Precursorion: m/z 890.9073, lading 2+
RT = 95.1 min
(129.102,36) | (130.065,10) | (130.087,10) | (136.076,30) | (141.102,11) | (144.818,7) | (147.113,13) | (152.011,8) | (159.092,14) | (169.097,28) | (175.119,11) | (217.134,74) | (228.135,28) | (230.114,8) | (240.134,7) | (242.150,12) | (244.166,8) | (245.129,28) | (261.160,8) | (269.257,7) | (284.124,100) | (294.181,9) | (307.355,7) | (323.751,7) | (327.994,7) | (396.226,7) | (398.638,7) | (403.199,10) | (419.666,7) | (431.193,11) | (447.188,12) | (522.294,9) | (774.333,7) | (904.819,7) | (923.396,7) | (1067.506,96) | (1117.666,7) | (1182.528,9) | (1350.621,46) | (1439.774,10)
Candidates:
#1 ADPFPADPFEGDDLFK, 90%
Chemical formula: C83H113N17O27
Precursor mass error: +0.5 ppm
Intensity explained: 68%
Backbone bonds with an ion: 7 of 15
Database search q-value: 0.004
Neutral mass: 1779.800 Da
Specificity: one end was not made by the enzyme
Marked peaks:
129.102 y1-H2O
130.087 y1-NH3
141.102 int. PA-CO
147.113 y1
169.097 int. PA
217.134 int. PF-CO
245.129 int. PF
261.160 int. LF
284.124 b3
294.181 y2
403.199 a4
431.193 b4
522.294 y4
1067.506 y9
1182.528 y10
1350.621 y12

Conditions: The digesting enzyme was trypsin. Measured on Q Exactive.